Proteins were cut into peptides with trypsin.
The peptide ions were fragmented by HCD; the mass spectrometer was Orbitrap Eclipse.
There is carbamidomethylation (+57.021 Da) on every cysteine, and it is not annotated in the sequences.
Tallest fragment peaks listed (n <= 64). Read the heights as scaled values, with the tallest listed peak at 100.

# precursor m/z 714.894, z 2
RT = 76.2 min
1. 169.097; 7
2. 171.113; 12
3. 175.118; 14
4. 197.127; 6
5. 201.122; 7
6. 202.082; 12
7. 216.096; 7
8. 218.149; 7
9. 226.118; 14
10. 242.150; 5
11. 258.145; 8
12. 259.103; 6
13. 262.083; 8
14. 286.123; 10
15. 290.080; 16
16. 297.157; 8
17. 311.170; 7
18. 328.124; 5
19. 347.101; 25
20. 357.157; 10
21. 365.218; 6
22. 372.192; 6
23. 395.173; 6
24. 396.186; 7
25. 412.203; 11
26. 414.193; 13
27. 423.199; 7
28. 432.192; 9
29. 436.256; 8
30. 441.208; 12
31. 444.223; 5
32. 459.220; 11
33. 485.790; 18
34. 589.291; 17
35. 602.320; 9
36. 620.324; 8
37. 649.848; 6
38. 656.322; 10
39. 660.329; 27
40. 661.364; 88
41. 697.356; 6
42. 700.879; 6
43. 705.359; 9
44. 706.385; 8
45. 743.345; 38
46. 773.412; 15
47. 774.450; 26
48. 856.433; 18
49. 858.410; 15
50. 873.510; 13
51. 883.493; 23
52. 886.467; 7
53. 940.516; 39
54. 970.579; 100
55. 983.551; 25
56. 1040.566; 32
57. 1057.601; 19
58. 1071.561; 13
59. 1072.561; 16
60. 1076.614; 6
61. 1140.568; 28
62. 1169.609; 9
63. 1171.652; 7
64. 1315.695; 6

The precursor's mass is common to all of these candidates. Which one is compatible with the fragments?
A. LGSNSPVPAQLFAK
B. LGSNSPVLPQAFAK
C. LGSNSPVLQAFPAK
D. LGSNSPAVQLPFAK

B fits best. Matched fragment ions of the b and y series: 13 for A, 15 for B, 13 for C and 12 for D.

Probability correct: 99%
Peak labels:
171.113 → b2
197.127 → int(PV)
201.122 → y2-NH3
202.082 → int(SN)
218.149 → y2
226.118 → int(PQ)
258.145 → b3
259.103 → int(GSN)
297.157 → int(PQA)
365.218 → y3
372.192 → b4
436.256 → y4
441.208 → b5-H2O
444.223 → int(PQAF)
459.220 → b5
485.790 → y9^2
649.848 → y13-NH3^2
661.364 → y6
706.385 → prec-NH3^2
774.450 → y7
873.510 → y8
970.579 → y9
1040.566 → y10-NH3
1057.601 → y10
1171.652 → y11
1315.695 → y13
Probably mixed in: MGPAMGPALGAGIER/2 at m/z 714.35, with y1 175.118, b3 286.123, b4 357.157, y9 883.493, y10 940.516, y11 1071.561